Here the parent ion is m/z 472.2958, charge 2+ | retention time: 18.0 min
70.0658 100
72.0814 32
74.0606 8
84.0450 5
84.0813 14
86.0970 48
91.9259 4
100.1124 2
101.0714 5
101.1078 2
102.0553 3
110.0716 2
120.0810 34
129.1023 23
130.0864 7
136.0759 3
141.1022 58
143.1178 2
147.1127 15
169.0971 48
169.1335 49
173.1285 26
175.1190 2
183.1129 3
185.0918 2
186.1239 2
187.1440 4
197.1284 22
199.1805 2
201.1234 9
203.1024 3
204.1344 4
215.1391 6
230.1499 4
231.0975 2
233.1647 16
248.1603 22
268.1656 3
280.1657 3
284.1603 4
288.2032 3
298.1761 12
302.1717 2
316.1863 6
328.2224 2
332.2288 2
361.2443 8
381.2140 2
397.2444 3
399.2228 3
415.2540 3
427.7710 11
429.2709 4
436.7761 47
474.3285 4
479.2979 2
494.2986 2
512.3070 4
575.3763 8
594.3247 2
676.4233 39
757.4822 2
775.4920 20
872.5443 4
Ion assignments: y1 +K = 147.1127 | y2 +T = 248.1603 | y3 +I = 361.2443 | y4 +L = 474.3285 | y5 +T = 575.3763 | y6 +T = 676.4233 | y7 +V = 775.4920 | y8 +P = 872.5443 | y8++ = 436.7761 | b2 +AP = 169.0971 | b3 +V = 268.1656 | y1-H2O = 129.1023 | y1-NH3 = 130.0864 | y2-H2O = 230.1499 | y7-H2O = 757.4822 | y8-H2O++ = 427.7710 | a2 = 141.1022 | int(PV-CO) = 169.1335 | int(VT-CO) = 173.1285 | int(VT-H2O) = 183.1129 | int(TT-H2O) = 185.0918 | int(TL-CO) = 187.1440 | int(PV) = 197.1284 | int(VT) = 201.1234 | int(TT) = 203.1024 | int(TL) = 215.1391 | int(PVT-H2O) = 280.1657 | int(VTT-H2O) = 284.1603 | int(PVT) = 298.1761 | int(VTT) = 302.1717 | int(TTL) = 316.1863 | int(TLI) = 328.2224 | int(PVTT) = 399.2228 | int(VTTL) = 415.2540 | int(TTLI) = 429.2709 | int(PVTTL) = 512.3070 | Imm-P = 70.0658 | Imm-V = 72.0814 | Imm-T = 74.0606 | Imm-K-NH3 = 84.0813 | Imm-L/I = 86.0970 | Imm-K = 101.1078
Best match: APVTTLITK
Probability: 99%
Close rivals: none found
Modified residues: none
Theoretical neutral mass: 942.5750 Da
Mass error: +2.2 ppm
Explained intensity: 87%
Backbone bonds with an ion: 8 of 8
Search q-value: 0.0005
Protein: DUF1847 domain-containing protein (Cthe_2788, A3DJ58)
Residues: 182-190
Precursor neutral mass: 942.577 Da
Residues whose order the peaks leave open: none

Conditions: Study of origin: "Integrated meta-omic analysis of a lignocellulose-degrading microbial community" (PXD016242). Recorded for this sample: organism: SEM1b microbial consortium (Ruminiclostridium thermocellum, Coprothermobacter proteolyticus, Methanothermobacter thermautotrophicus and others); material: cells from culture; medium: spruce cellulose medium; time: 13 h. Cleaved with trypsin. Fragment spectra were generated by HCD and measured on Q Exactive.